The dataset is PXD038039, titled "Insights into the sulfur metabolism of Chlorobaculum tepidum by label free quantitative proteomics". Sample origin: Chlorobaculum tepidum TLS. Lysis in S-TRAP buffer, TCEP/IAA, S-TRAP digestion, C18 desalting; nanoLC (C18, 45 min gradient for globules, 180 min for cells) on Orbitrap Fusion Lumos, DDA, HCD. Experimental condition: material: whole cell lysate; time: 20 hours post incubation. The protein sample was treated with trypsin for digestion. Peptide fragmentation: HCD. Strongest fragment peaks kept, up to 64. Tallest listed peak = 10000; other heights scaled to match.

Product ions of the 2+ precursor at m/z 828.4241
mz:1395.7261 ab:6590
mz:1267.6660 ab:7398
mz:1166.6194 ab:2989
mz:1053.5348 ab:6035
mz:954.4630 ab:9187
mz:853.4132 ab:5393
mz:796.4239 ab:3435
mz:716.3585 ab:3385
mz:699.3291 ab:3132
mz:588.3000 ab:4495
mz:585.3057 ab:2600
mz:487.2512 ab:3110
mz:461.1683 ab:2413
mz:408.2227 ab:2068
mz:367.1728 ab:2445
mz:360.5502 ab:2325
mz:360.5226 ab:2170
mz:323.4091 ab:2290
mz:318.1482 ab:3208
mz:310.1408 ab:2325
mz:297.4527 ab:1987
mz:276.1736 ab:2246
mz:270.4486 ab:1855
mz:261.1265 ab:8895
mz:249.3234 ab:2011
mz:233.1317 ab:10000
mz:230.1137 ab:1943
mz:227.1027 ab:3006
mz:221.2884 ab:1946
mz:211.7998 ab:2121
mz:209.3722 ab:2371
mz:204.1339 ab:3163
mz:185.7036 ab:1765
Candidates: {"M(+15.99)LGATLVTHQTGPEGK": "99%"}
Modified residues: oxidation on M1 | Chemical formula: C70H118N20O24S | Calculated mass: 1654.8349 Da | Precursor error: -0.7 ppm | Bond coverage: 11 of 15 | Protein match: Succinate--CoA ligase [ADP-forming] subunit beta (sucC, Q8KFE7) | Organism: Chlorobaculum tepidum | Order not fixed by the main ion series: M1-L2, G12-E14, G15-K16
Peak annotations: y2 204.1339 | int(PE) 227.1027 | int(QT) 230.1137 | a2 233.1317 | b2 261.1265 | b3 318.1482 | int(THQ) 367.1728 | y5 487.2512 | b11^2 585.3057 | y6 588.3000 | y7-17 699.3291 | y7 716.3585 | precursor-64^2 796.4239 | y8 853.4132 | y9 954.4630 | y10 1053.5348 | y11 1166.6194 | y12 1267.6660 | y14 1395.7261